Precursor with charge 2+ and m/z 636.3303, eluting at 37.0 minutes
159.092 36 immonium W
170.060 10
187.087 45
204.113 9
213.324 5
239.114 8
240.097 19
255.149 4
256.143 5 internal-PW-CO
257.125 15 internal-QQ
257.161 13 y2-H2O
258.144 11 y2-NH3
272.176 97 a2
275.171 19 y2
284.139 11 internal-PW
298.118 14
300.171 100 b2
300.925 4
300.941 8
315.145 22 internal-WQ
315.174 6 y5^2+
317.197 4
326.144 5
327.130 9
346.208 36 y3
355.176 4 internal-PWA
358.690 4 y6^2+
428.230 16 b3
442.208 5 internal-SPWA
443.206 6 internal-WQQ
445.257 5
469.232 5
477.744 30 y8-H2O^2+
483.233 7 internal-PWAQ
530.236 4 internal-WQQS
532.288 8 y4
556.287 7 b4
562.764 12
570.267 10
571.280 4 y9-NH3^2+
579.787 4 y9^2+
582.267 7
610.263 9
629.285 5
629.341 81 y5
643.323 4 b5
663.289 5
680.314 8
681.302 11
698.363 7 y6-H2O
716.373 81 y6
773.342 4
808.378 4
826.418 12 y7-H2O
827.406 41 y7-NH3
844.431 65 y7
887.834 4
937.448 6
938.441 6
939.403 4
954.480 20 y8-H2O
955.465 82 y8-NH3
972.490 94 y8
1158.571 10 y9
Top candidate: LWQQSPWAQK (prob. 0.99)
Modifications: none; Calculated monoisotopic mass: 1270.6459 Da; Error: +0.2 ppm; Matched intensity: 80%; Neutral mass: 1270.646 Da; Order not shown by the fragments: Q9-K10

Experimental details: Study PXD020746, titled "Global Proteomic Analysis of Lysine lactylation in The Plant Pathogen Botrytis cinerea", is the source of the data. Recorded for this sample: organism: Botrytis cinerea; strain: B05.10; material: mycelium; genotype: wild type; medium: YEPD; extract: anti-lactyllysine enriched tryptic peptides. The protease here was trypsin. The instrument in this experiment was Q Exactive HF; ions were fragmented by HCD.